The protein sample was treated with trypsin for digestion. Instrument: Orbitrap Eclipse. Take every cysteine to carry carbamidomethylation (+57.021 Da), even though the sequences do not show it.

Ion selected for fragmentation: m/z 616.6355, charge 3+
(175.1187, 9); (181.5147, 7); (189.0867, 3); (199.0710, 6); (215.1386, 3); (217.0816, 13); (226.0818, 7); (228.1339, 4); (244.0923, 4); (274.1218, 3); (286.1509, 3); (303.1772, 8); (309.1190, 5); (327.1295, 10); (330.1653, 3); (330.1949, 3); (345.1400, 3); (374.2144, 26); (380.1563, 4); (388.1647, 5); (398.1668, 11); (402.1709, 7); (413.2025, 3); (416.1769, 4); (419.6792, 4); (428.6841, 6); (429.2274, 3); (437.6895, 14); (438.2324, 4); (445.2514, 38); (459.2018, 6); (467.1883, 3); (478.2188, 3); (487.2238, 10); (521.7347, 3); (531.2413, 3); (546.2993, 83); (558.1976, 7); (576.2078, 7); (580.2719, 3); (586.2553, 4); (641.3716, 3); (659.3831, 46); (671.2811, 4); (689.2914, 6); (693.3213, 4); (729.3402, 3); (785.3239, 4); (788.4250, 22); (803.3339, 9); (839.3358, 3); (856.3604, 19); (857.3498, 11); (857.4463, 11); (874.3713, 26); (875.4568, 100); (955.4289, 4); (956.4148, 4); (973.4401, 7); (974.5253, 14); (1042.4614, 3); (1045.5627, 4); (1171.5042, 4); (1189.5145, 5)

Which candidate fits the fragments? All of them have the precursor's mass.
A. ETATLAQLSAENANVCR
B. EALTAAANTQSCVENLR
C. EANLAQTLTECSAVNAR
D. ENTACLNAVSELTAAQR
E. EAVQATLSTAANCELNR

Candidate D: ENTACLNAVSELTAAQR.

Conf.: very strong
What each peak is: 875.4568 is y8, 546.2993 is y5, 659.3831 is y6, 445.2514 is y4, 874.3713 is b8, 374.2144 is y3, 788.4250 is y7, 856.3604 is b8-H2O, 974.5253 is y9, 217.0816 is internal SE, 857.3498 is b8-NH3, 398.1668 is b4-H2O, 857.4463 is y8-H2O, 327.1295 is b3-H2O, 803.3339 is b7, 175.1187 is y1, 303.1772 is y2, 558.1976 is b5-H2O, 576.2078 is b5, 973.4401 is b9, 226.0818 is b2-H2O, 459.2018 is internal ACLN, 689.2914 is b6, 199.0710 is internal SE-H2O, 1189.5145 is b11, 388.1647 is internal CLN, 438.2324 is y8^2, 244.0923 is b2, 1045.5627 is y10, 416.1769 is b4, 671.2811 is b6-H2O, 956.4148 is b9-NH3, 228.1339 is internal LN, 955.4289 is b9-H2O, 785.3239 is b7-H2O, 1171.5042 is b11-H2O, 429.2274 is y8-H2O^2, 330.1653 is internal SEL, 286.1509 is y2-NH3, 215.1386 is internal LT, 330.1949 is y6^2, 345.1400 is b3, 641.3716 is y6-H2O, 274.1218 is internal CL, 1042.4614 is b10-H2O, 189.0867 is internal SE-CO